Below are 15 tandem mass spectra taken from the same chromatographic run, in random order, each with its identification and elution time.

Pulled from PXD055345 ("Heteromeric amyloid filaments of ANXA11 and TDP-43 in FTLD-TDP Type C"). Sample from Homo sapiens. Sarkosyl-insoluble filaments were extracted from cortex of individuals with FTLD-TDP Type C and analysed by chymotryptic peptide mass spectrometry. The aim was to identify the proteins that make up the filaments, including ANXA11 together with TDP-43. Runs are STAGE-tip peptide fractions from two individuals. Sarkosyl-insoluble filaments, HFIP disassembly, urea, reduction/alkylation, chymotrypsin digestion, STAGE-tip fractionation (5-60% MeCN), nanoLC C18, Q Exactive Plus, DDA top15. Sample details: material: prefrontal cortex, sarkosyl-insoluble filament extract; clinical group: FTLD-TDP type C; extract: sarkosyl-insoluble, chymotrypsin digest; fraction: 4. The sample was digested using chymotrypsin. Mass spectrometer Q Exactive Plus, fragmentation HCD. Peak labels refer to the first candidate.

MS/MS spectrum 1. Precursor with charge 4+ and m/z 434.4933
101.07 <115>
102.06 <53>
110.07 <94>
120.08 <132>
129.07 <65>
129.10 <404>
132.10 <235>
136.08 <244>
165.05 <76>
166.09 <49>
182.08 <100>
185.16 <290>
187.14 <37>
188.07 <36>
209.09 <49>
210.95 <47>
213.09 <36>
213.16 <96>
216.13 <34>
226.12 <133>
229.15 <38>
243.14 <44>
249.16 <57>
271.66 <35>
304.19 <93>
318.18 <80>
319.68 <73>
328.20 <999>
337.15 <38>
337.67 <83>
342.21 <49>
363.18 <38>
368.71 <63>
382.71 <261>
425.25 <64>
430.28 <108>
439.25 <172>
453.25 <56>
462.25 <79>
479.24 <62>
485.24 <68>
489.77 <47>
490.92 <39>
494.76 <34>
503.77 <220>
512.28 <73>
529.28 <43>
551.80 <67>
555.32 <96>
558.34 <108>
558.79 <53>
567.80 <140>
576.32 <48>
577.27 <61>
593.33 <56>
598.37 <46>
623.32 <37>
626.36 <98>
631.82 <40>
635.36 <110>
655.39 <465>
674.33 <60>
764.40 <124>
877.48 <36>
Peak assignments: [(132.10, "y1 +L"), (635.36, "b5"), (318.18, "b5²⁺"), (764.40, "b6 +E"), (382.71, "b6²⁺"), (877.48, "b7 +L"), (439.25, "b7²⁺"), (503.77, "b8²⁺ +E"), (567.80, "b9²⁺ +Q"), (631.82, "b10²⁺ +Q"), (213.16, "y2-H2O"), (494.76, "b8-H2O²⁺"), (558.79, "b9-H2O²⁺"), (623.32, "b10-NH3²⁺"), (342.21, "NKV internal"), (101.07, "Q immonium"), (102.06, "E immonium"), (110.07, "H immonium")]
Match: IERVHELEQQNKVL (confidence 99%)
Eluted at 45.3 min

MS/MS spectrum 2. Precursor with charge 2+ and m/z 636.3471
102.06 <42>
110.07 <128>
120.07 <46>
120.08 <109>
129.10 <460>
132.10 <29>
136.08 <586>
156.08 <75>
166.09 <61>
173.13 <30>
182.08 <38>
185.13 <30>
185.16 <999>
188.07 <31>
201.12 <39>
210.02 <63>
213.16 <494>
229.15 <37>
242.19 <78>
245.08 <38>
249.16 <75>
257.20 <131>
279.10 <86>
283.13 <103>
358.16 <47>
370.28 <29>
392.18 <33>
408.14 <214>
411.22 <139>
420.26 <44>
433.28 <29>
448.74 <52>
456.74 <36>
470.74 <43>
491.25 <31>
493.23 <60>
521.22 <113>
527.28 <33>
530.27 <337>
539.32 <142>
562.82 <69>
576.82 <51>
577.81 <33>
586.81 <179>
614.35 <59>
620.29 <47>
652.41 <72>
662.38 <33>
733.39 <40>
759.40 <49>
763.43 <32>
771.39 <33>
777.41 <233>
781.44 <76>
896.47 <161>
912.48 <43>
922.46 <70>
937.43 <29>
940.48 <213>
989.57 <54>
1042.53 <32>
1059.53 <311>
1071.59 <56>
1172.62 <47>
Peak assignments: [(120.07, "y1 +T"), (283.13, "y2 +Y"), (411.22, "y3 +K"), (539.32, "y4 +K"), (652.41, "y5 +I"), (781.44, "y6 +E"), (896.47, "y7 +D"), (448.74, "y7²⁺"), (1059.53, "y8 +Y"), (530.27, "y8²⁺"), (1172.62, "y9 +L"), (586.81, "y9²⁺"), (213.16, "b2 +VL"), (491.25, "b4 +YD"), (620.29, "b5 +E"), (989.57, "b8 +IKK"), (576.82, "b9²⁺ +Y"), (102.06, "y1-H2O"), (763.43, "y6-H2O"), (577.81, "y9-H2O²⁺"), (185.16, "a2"), (242.19, "IK internal"), (245.08, "DE internal"), (257.20, "KK internal"), (279.10, "YD internal"), (358.16, "DEI internal"), (370.28, "IKK internal"), (392.18, "LYD internal"), (408.14, "YDE internal"), (420.26, "KKY internal"), (136.08, "Y immonium")]
Match: VLYDEIKKYT (confidence 99%)
Eluted at 71.4 min

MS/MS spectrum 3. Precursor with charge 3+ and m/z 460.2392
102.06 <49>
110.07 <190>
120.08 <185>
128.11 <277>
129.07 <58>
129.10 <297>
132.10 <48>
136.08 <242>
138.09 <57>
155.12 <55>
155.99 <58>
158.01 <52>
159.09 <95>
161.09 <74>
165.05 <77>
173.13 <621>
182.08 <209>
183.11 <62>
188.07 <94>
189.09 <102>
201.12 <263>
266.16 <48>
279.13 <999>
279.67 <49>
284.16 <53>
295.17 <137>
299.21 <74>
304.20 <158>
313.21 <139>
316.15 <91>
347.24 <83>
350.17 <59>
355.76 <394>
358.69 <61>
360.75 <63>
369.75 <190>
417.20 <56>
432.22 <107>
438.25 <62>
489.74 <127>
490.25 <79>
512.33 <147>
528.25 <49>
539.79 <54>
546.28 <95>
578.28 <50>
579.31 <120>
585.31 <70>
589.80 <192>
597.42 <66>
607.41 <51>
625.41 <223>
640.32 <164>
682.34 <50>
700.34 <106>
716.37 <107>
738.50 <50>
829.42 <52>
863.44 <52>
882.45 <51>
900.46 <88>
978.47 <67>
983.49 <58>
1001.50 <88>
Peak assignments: [(182.08, "y1 +Y"), (279.13, "y2 +P"), (350.17, "y3 +A"), (579.31, "y5 +KT"), (716.37, "y6 +H"), (358.69, "y6²⁺"), (863.44, "y7 +F"), (432.22, "y7²⁺"), (978.47, "y8 +D"), (489.74, "y8²⁺"), (546.28, "y9²⁺ +L"), (589.80, "y10²⁺ +S"), (640.32, "y11²⁺ +T"), (201.12, "b2 +VT"), (183.11, "b2-H2O"), (173.13, "a2"), (161.09, "TS-CO internal"), (189.09, "TS internal"), (266.16, "HK internal"), (316.15, "SLD internal"), (417.20, "TSLD internal"), (438.25, "HKTA internal"), (528.25, "DFHK internal"), (110.07, "H immonium"), (120.08, "F immonium"), (136.08, "Y immonium")]
Match: VTSLDFHKTAPY (confidence 99%)
Eluted at 55.6 min

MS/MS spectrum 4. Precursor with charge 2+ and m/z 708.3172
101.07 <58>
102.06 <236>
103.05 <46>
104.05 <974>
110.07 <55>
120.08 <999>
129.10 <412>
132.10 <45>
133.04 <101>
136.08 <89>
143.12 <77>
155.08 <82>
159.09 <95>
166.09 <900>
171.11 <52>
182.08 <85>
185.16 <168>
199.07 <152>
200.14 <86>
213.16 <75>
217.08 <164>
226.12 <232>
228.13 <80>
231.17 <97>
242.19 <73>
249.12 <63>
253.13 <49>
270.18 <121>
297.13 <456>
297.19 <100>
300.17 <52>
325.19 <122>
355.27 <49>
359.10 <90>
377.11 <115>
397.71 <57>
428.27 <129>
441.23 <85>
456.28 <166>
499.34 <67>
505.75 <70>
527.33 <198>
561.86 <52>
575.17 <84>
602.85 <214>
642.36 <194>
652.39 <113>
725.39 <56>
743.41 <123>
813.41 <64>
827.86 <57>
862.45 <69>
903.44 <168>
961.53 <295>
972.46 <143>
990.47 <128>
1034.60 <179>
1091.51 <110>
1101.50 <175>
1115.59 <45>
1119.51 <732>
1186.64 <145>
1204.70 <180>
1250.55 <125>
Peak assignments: [(166.09, "y1 +F"), (297.13, "y2 +M"), (242.19, "b2 +KL"), (428.27, "b3 +W"), (527.33, "b4 +V"), (642.36, "b5 +D"), (743.41, "b6 +T"), (903.44, "b7 +C(cam)"), (990.47, "b8 +S"), (1119.51, "b9 +E"), (1250.55, "b10 +M"), (725.39, "b6-H2O"), (972.46, "b8-H2O"), (1101.50, "b9-H2O"), (499.34, "a4"), (1091.51, "a9"), (199.07, "DT-H2O internal"), (217.08, "DT internal"), (300.17, "LW internal"), (359.10, "DTC(cam)-H2O internal"), (377.11, "DTC(cam) internal"), (102.06, "E immonium"), (104.05, "M immonium"), (120.08, "F immonium"), (133.04, "C(cam) immonium"), (159.09, "W immonium")]
Match: KLWVDTC(cam)SEMF (confidence 99%)
Eluted at 92.7 min

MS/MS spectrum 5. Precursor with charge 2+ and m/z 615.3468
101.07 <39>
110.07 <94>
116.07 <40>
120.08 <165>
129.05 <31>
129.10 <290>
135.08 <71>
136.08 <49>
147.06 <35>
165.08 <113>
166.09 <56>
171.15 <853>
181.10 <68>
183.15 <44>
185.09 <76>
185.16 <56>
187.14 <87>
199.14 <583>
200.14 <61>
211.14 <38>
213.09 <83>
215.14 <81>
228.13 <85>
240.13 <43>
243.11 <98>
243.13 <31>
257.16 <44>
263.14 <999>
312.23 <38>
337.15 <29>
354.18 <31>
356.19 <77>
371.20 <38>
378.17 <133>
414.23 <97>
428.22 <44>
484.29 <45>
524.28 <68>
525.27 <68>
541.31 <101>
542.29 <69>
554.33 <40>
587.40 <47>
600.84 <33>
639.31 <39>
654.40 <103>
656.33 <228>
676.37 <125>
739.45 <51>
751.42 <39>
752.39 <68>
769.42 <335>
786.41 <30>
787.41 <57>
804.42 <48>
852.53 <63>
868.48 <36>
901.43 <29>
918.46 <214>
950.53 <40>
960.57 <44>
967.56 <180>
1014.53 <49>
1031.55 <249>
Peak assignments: [(166.09, "y1 +F"), (263.14, "y2 +P"), (378.17, "y3 +D"), (676.37, "y6 +KGI"), (804.42, "y7 +Q"), (918.46, "y8 +N"), (1031.55, "y9 +I"), (199.14, "b2 +VV"), (312.23, "b3 +I"), (554.33, "b5 +NQ"), (739.45, "b7 +KG"), (852.53, "b8 +I"), (967.56, "b9 +D"), (484.29, "b9²⁺"), (786.41, "y7-H2O"), (901.43, "y8-NH3"), (1014.53, "y9-NH3"), (950.53, "b9-NH3"), (171.15, "a2"), (185.09, "DP-CO internal"), (200.14, "IN-CO internal"), (213.09, "DP internal"), (228.13, "IN internal"), (243.11, "NQ internal"), (257.16, "QK internal"), (356.19, "INQ internal"), (371.20, "NQK internal"), (414.23, "KGID internal"), (101.07, "Q immonium"), (120.08, "F immonium")]
Match: VVINQKGIDPF (confidence 99%)
Eluted at 83.3 min

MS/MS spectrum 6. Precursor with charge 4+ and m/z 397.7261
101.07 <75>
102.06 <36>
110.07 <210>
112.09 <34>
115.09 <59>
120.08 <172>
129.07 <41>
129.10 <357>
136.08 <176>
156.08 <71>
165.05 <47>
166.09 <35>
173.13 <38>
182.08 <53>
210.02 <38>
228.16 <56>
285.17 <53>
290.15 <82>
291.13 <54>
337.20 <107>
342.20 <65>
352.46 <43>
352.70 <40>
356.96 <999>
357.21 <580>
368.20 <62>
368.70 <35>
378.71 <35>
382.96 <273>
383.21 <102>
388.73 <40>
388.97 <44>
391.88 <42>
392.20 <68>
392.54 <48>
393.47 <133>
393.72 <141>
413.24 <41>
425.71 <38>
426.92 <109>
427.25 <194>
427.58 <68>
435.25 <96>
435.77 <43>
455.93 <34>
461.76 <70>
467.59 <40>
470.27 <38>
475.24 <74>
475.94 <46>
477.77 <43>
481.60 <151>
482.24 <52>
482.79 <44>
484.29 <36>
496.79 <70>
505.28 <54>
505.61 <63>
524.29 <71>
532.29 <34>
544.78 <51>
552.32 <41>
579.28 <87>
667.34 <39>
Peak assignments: [(182.08, "y1 +Y"), (482.24, "y4 +GSR"), (579.28, "y5 +P"), (290.15, "y5²⁺"), (368.20, "y6²⁺ +R"), (425.71, "y7²⁺ +D"), (475.24, "y8²⁺ +V"), (435.25, "y11³⁺ +VVR"), (129.07, "b2 +GA"), (285.17, "b3 +R"), (427.25, "b8²⁺"), (337.20, "b9³⁺ +R"), (544.78, "y9-NH3²⁺"), (496.79, "b9-NH3²⁺"), (101.07, "a2"), (393.47, "precursor-NH3⁴⁺"), (470.27, "VRVD internal"), (112.09, "R-NH3 immonium"), (136.08, "Y immonium"), (393.72, "precursor-NH3⁴⁺ M+1")]
Match: GARVVRVDRPGSRY (confidence 99%)
Eluted at 20.6 min

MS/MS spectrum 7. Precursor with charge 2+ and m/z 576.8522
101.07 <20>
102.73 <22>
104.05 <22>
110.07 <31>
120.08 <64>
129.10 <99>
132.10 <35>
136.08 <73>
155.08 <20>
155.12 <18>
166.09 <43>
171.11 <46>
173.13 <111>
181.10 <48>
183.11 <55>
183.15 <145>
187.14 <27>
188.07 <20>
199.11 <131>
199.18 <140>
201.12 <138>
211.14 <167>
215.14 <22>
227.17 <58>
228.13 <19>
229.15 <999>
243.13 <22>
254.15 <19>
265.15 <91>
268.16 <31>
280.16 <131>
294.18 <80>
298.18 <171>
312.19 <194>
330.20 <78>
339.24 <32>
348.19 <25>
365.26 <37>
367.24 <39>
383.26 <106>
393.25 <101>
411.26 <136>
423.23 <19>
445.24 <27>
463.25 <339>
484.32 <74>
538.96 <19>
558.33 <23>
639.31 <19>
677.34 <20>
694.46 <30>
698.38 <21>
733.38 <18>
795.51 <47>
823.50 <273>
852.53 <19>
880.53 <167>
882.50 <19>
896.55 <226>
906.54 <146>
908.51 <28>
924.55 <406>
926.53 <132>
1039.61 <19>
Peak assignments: [(132.10, "y1 +L"), (229.15, "y2 +P"), (330.20, "y3 +T"), (926.53, "y8"), (1039.61, "y9 +L"), (227.17, "b2 +LL"), (484.32, "b4 +TR"), (694.46, "b6 +PL"), (823.50, "b7 +E"), (924.55, "b8 +T"), (211.14, "y2-H2O"), (312.19, "y3-H2O"), (908.51, "y8-H2O"), (906.54, "b8-H2O"), (199.18, "a2"), (896.55, "a8"), (171.11, "TP-CO internal"), (181.10, "TP-H2O internal"), (187.14, "LT-CO internal"), (199.11, "TP internal"), (215.14, "LT internal"), (243.13, "LE internal")]
Match: LLTRPLETPL (confidence 99%)
Eluted at 81.5 min

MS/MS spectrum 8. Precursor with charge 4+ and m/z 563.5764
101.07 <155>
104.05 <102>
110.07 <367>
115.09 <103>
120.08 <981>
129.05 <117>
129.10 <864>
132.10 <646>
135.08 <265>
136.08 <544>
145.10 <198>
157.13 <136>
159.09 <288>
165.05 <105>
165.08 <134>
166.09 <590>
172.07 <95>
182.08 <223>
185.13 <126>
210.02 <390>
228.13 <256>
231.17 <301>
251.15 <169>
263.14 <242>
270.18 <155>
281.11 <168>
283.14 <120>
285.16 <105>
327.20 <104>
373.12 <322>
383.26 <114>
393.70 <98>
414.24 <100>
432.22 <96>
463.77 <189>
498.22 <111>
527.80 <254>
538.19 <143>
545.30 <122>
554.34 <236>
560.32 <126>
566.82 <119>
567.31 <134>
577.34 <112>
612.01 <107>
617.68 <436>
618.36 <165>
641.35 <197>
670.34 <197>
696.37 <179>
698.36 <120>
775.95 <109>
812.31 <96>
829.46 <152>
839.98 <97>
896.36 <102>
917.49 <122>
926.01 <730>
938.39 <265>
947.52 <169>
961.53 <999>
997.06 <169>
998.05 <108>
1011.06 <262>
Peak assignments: [(132.10, "y1 +L"), (231.17, "y2 +V"), (414.24, "b8²⁺"), (463.77, "b9²⁺ +V"), (527.80, "b10²⁺ +Q"), (577.34, "b11²⁺ +V"), (641.35, "b12²⁺ +Q"), (775.95, "b14²⁺ +RL"), (839.98, "b15²⁺ +Q"), (560.32, "b15³⁺"), (926.01, "b17²⁺ +GD"), (617.68, "b17³⁺"), (961.53, "b18²⁺ +A"), (1011.06, "b19²⁺ +V"), (383.26, "y4-H2O"), (917.49, "b17-NH3²⁺"), (228.13, "VAG internal"), (270.18, "VVA internal"), (327.20, "VQV internal"), (101.07, "Q immonium")]
Match: KSRVVAGEVQVQRLQGDAVVL (confidence 99%)
Eluted at 75.2 min

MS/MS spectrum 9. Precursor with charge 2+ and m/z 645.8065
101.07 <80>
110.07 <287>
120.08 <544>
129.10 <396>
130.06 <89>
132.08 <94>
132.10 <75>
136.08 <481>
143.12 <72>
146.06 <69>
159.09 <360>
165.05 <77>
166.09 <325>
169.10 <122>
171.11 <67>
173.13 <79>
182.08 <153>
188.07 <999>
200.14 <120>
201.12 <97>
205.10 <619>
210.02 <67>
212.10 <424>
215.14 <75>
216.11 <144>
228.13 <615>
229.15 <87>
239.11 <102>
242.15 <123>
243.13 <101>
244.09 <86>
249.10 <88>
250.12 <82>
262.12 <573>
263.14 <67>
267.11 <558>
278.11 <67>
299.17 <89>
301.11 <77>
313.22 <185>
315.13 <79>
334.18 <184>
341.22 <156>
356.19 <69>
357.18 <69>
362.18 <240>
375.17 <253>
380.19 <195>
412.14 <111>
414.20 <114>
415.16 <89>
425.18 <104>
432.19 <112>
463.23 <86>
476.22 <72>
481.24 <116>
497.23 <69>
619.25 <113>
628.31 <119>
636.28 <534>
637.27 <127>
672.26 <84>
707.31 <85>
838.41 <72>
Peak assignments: [(205.10, "y1 +W"), (262.12, "y2 +G"), (425.18, "y3 +Y"), (636.28, "y5 +PN"), (707.31, "y6 +A"), (228.13, "b3 +GGL"), (341.22, "b4 +I"), (619.25, "y5-NH3"), (200.14, "a3"), (313.22, "a4"), (315.13, "QDA internal"), (357.18, "IQD internal"), (375.17, "PNY internal"), (432.19, "PNYG internal"), (101.07, "Q immonium"), (136.08, "Y immonium"), (159.09, "W immonium")]
Match: GGLIQDAPNYGW (confidence 99%)
Eluted at 93.9 min

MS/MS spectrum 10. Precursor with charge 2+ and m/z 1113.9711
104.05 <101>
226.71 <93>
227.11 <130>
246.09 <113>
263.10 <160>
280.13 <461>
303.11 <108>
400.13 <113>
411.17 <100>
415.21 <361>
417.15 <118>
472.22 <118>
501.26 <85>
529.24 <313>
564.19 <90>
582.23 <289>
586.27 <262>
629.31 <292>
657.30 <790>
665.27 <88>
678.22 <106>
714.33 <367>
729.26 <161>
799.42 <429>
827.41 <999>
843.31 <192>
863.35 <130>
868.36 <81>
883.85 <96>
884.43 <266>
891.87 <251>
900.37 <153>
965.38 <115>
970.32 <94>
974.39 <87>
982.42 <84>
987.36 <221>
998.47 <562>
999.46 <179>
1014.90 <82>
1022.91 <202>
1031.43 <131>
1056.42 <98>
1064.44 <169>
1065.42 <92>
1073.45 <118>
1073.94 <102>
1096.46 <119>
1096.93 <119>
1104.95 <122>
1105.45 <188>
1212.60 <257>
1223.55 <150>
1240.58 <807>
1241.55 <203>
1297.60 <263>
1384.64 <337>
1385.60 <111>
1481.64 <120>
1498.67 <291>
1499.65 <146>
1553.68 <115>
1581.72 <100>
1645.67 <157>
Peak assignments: [(280.13, "y2 +NF"), (411.17, "y3 +M"), (582.23, "y6 +GGG"), (729.26, "y7 +M(ox)"), (843.31, "y8 +N"), (987.36, "y10 +GS"), (415.21, "b4"), (472.22, "b5 +G"), (529.24, "b6 +G"), (586.27, "b7 +G"), (657.30, "b8 +A"), (714.33, "b9 +G"), (827.41, "b10 +L"), (884.43, "b11 +G"), (998.47, "b12 +N"), (1240.58, "b14 +NQ"), (1297.60, "b15 +G"), (1384.64, "b16 +S"), (1498.67, "b17 +N"), (1031.43, "b23²⁺"), (263.10, "y2-NH3"), (665.27, "y7-CH4SO"), (1223.55, "b14-NH3"), (1481.64, "b17-NH3"), (900.37, "b21-NH3²⁺"), (1022.91, "b23-NH3²⁺"), (629.31, "a8"), (799.42, "a10"), (1104.95, "precursor-H2O²⁺"), (1105.45, "precursor-NH3²⁺"), (246.09, "MN internal"), (303.11, "GMN internal"), (104.05, "M immonium")]
Match: GNSRGGGAGLGNNQGSNM(ox)GGGMNF (confidence 99%)
Eluted at 50.9 min

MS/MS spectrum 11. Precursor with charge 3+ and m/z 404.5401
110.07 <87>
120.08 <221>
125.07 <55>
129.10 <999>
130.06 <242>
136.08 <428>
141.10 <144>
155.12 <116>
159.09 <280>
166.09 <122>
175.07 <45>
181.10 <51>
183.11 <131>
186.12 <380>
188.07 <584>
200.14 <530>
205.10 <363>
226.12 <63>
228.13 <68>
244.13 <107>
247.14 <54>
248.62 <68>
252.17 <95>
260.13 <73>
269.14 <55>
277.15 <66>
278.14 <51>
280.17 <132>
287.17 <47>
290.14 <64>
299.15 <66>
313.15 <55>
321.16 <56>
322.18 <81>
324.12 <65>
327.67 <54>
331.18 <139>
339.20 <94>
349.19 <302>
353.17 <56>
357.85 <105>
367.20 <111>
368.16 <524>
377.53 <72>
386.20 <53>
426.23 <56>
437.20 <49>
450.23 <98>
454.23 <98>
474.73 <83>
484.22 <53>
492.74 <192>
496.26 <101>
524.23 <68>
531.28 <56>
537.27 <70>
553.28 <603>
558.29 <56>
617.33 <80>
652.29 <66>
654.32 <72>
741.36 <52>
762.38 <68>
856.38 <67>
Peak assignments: [(205.10, "y1 +W"), (368.16, "y2 +Y"), (496.26, "y3 +K"), (553.28, "y4 +G"), (654.32, "y5 +T"), (327.67, "y5²⁺"), (741.36, "y6 +S"), (856.38, "y7 +D"), (492.74, "y8²⁺ +K"), (228.13, "b2 +NI"), (558.29, "b5 +KDS"), (484.22, "y8-NH3²⁺"), (339.20, "b3-NH3"), (454.23, "b4-NH3"), (200.14, "a2"), (287.17, "TGK internal"), (349.19, "GKY internal"), (450.23, "TGKY internal"), (136.08, "Y immonium"), (159.09, "W immonium")]
Match: NIKDSTGKYW (confidence 99%)
Eluted at 44.9 min

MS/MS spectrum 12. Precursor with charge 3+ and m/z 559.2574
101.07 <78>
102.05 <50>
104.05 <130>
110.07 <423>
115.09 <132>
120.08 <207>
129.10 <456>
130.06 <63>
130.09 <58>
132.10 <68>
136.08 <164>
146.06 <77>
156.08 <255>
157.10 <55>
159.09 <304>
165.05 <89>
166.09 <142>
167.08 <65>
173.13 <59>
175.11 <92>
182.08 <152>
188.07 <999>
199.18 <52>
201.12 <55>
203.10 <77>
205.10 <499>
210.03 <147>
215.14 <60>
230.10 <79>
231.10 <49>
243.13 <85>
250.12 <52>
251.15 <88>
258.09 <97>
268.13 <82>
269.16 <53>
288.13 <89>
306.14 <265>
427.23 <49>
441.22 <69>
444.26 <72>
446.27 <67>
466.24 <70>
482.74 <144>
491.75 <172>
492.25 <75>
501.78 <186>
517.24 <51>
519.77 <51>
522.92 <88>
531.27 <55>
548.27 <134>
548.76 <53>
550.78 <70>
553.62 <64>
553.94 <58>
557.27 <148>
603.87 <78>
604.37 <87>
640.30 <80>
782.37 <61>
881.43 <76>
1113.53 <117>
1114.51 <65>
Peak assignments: [(205.10, "y1 +W"), (306.14, "y2 +T"), (203.10, "b2 +TT"), (782.37, "b7"), (441.22, "b8²⁺ +V"), (491.75, "b9²⁺ +T"), (1113.53, "b10 +M"), (557.27, "b10²⁺"), (288.13, "y2-H2O"), (427.23, "b4-H2O"), (482.74, "b9-H2O²⁺"), (548.27, "b10-H2O²⁺"), (548.76, "b10-NH3²⁺"), (175.11, "a2"), (102.05, "E immonium"), (104.05, "M immonium"), (110.07, "H immonium"), (159.09, "W immonium")]
Match: TTNKEHAVTMPC(cam)TW (confidence 99%)
Eluted at 59.4 min

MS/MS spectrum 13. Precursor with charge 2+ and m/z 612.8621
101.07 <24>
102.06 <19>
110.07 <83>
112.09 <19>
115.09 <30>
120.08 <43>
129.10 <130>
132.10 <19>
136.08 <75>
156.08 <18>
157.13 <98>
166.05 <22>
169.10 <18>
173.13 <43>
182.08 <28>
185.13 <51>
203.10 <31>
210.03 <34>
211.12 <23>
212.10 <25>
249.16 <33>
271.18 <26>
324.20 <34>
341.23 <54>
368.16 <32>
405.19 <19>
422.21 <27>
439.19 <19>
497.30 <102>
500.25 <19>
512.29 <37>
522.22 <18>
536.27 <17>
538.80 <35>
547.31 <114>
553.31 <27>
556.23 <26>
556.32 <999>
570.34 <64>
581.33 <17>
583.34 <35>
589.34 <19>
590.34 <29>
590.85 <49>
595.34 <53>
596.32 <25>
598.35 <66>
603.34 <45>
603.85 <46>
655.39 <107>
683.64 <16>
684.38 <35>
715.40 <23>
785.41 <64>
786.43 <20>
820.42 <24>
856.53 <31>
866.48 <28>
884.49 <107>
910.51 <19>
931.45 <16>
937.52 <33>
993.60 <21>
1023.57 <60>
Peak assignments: [(132.10, "y1 +L"), (570.34, "y5"), (684.38, "y6 +N"), (884.49, "y8 +VT"), (185.13, "b2 +AI"), (341.23, "b3 +R"), (271.18, "b5²⁺ +VT"), (655.39, "b6 +N"), (866.48, "b8 +PN"), (937.52, "b9 +A"), (547.31, "b10²⁺ +R"), (553.31, "y5-NH3"), (1023.57, "y9-NH3"), (512.29, "y9-NH3²⁺"), (324.20, "b3-NH3"), (538.80, "b10-NH3²⁺"), (157.13, "a2"), (112.09, "R-NH3 immonium")]
Match: AIRVTNPNARL (confidence 99%)
Eluted at 41.0 min

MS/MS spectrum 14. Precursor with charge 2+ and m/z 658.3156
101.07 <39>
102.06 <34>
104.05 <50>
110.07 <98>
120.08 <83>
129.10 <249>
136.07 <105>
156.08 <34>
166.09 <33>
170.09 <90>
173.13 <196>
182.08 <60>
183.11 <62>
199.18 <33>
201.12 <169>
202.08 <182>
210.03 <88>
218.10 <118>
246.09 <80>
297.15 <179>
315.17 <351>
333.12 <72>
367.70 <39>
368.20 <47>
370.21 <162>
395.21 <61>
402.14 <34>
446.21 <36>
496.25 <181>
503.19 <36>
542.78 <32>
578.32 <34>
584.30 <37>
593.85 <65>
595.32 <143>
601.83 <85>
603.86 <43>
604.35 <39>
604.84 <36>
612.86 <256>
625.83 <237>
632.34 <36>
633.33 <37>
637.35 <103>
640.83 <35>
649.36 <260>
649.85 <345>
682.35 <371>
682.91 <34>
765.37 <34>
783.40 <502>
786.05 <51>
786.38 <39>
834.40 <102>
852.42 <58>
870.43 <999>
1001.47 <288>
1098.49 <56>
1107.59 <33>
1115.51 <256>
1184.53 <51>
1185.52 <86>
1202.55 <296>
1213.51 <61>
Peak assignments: [(182.08, "y1 +Y"), (395.21, "y3 +RG"), (496.25, "y4 +T"), (595.32, "y5 +V"), (682.35, "y6 +S"), (783.40, "y7 +T"), (870.43, "y8 +S"), (1001.47, "y9 +M"), (1115.51, "y10 +N"), (1202.55, "y11 +S"), (201.12, "b2 +IS"), (315.17, "b3 +N"), (446.21, "b4 +M"), (852.42, "y8-H2O"), (1098.49, "y10-NH3"), (1184.53, "y11-H2O"), (1185.52, "y11-NH3"), (183.11, "b2-H2O"), (297.15, "b3-H2O"), (173.13, "a2"), (202.08, "SN internal"), (218.10, "NM-CO internal"), (246.09, "NM internal"), (333.12, "SNM internal"), (104.05, "M immonium"), (136.07, "Y immonium")]
Match: ISNMSTSVTRGY (confidence 99%)
Eluted at 45.6 min

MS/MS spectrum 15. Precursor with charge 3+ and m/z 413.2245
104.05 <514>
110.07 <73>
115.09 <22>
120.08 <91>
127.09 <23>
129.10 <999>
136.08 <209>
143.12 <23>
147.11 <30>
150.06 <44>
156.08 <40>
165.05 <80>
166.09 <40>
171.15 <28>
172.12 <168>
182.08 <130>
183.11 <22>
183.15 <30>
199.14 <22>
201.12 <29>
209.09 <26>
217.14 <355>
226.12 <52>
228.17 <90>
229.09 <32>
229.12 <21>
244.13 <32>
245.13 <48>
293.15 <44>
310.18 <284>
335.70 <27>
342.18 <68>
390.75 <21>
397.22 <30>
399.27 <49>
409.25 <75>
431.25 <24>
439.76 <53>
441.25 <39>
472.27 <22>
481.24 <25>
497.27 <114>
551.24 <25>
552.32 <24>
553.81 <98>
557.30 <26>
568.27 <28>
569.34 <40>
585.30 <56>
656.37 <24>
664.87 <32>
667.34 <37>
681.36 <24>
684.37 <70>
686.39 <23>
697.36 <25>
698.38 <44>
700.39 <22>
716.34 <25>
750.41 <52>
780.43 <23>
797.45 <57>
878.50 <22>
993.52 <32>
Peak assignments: [(182.08, "y1 +Y"), (310.18, "y2 +K"), (409.25, "y3 +V"), (750.41, "y6 +NNL"), (878.50, "y7 +K"), (439.76, "y7²⁺"), (993.52, "y8 +D"), (497.27, "y8²⁺"), (553.81, "y9²⁺ +L"), (245.13, "b2 +ML"), (716.34, "b6"), (293.15, "y2-NH3"), (431.25, "y7-NH3²⁺"), (217.14, "a2"), (201.12, "LD-CO internal"), (228.17, "VK internal"), (229.09, "NN internal"), (229.12, "LD internal"), (244.13, "DK internal"), (342.18, "NNL internal"), (441.25, "NNLV internal"), (104.05, "M immonium"), (136.08, "Y immonium")]
Match: MLDKNNLVKY (confidence 99%)
Eluted at 50.1 min